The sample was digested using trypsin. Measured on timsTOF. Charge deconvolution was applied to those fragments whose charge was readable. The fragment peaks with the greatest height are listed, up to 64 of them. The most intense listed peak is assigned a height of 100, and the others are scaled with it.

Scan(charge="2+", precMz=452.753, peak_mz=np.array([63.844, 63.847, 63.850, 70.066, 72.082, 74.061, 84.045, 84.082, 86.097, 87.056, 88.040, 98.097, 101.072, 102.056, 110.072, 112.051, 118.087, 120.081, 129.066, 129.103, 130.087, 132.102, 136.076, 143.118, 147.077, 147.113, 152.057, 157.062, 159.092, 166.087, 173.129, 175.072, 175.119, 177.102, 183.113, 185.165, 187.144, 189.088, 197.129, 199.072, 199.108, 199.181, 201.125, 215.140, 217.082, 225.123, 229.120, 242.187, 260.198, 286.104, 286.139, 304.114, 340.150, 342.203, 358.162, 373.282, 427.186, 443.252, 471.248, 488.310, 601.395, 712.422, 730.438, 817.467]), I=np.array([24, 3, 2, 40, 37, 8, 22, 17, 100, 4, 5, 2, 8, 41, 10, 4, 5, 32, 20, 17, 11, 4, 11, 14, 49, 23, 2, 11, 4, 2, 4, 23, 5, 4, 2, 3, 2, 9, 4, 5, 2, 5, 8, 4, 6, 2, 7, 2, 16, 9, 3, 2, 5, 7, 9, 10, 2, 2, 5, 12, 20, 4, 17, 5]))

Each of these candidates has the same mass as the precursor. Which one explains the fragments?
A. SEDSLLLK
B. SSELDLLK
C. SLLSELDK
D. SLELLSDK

Candidate B: SSELDLLK.

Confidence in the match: 99%
Peak identities:
147.113,y1
260.198,y2
373.282,y3
488.310,y4
601.395,y5
730.438,y6
817.467,y7
175.072,b2
304.114,b3
129.103,y1-H2O
130.087,y1-NH3
242.187,y2-H2O
712.422,y6-H2O
157.062,b2-H2O
286.104,b3-H2O
147.077,a2
189.088,internal SE-CO
199.072,internal SE-H2O
201.125,internal LD-CO
217.082,internal SE
229.120,internal LD
340.150,internal ELD-H2O
342.203,internal LDL
358.162,internal ELD
471.248,internal ELDL
84.045,Imm-E-H2O
84.082,Imm-K-NH3
86.097,Imm-L/I
88.040,Imm-D
102.056,Imm-E